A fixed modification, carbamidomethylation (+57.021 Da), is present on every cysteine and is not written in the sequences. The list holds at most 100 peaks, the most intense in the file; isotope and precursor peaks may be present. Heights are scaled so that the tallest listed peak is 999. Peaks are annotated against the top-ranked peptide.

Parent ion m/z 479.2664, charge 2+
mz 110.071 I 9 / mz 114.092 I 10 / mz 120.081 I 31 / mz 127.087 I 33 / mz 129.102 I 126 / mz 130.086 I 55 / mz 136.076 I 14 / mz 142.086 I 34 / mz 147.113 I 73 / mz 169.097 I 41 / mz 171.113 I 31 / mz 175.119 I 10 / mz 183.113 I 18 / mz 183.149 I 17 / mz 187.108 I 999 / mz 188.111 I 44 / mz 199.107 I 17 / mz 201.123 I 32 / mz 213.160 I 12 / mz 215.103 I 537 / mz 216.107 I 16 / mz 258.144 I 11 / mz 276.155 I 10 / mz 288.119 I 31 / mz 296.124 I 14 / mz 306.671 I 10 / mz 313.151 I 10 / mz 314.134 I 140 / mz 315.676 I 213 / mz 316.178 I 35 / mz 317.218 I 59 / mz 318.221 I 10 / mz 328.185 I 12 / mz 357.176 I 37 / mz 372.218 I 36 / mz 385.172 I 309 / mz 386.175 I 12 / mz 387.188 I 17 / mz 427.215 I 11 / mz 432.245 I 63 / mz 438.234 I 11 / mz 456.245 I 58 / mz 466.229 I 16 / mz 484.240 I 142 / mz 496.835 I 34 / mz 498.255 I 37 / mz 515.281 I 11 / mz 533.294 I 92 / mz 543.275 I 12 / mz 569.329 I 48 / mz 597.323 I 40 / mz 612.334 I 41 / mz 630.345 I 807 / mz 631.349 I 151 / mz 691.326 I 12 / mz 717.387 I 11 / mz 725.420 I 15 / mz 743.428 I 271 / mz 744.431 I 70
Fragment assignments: 129.102 [y_1-H2O]; 130.086 [y_1-NH3]; 147.113 [y_1]; 171.113 [int. AV]; 187.108 [a_2]; 188.111 [a_2 M+1]; 199.107 [int. PT]; 213.160 [int. VL]; 215.103 [b_2]; 216.107 [b_2 M+1]; 258.144 [y_5-H2O++]; 288.119 [int. TDA]; 296.124 [int. PTD-H2O]; 306.671 [y_6-H2O++]; 314.134 [int. PTD]; 315.676 [y_6++]; 316.178 [y_6++ M+1]; 317.218 [y_3]; 318.221 [y_3 M+1]; 328.185 [b_3]; 372.218 [y_7++]; 385.172 [int. PTDA]; 386.175 [int. PTDA M+1]; 387.188 [int. TDAV]; 427.215 [int. LPTD]; 432.245 [y_4]; 484.240 [int. PTDAV]; 515.281 [y_5-H2O]; 533.294 [y_5]; 612.334 [y_6-H2O]; 630.345 [y_6]; 631.349 [y_6 M+1]; 725.420 [y_7-H2O]; 743.428 [y_7]; 744.431 [y_7 M+1]
Possible identities:
- DVLPTDAVK: near certain
Modified residues: none | Molecular formula: C42H72N10O15 | Calculated mass: 956.5179 Da | Precursor error: +0.4 ppm | Matched intensity: 88% | Bonds covered: 6 of 8 | Source protein: Uncharacterized protein (NAMH_0283, B9L7U9) | Position in protein: 39-47 | Order not shown by the fragments: D1-V2, A7-V8

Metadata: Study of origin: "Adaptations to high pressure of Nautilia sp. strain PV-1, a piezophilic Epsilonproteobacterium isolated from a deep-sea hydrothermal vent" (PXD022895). The material is from Nautilia sp. PV-1. enzyme=trypsin. These spectra were measured on Q Exactive HF.